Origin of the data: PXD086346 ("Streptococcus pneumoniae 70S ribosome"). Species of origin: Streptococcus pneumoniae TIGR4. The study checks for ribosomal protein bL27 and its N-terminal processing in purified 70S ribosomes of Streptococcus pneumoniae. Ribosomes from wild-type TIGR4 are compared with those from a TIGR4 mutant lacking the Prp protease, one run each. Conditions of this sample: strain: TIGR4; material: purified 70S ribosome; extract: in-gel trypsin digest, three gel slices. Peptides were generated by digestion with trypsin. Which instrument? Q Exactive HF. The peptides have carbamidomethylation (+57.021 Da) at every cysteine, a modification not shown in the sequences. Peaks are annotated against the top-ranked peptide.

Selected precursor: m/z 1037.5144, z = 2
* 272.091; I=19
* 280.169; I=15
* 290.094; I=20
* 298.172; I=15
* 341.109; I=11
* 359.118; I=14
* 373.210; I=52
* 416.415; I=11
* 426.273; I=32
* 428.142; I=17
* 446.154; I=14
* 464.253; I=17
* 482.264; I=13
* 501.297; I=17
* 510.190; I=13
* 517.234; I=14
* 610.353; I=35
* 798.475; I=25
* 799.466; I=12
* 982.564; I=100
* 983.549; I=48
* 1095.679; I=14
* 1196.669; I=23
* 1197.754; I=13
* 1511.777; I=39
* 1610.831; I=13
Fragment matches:
- 373.210: y_3
- 501.297: y_4
- 798.475: y_7
- 982.564: y_9
- 1196.669: y_11
- 1511.777: y_14
- 1610.831: y_15
- 290.094: b_3
- 272.091: b_3-H2O
- 359.118: b_4-H2O
- 446.154: b_5-H2O
- 298.172: int(LPS)
Rank 1: SSDSSVGEETLPSPSLKPEK
Match confidence: 0.90
Mods: none; Elemental formula: C87H144N22O36; Theoretical neutral mass: 2073.0114 Da; Matched intensity: 57%; Cleavages seen: 8 of 19; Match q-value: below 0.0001; Protein: Choline binding protein A (cbpA, A0A0H2US50); Residues: 312-331; Neutral mass: 2073.014 Da; Order not shown by the fragments: S1-D3, G7-E9, T10-L11, P12-S13, P14-L16, P18-K20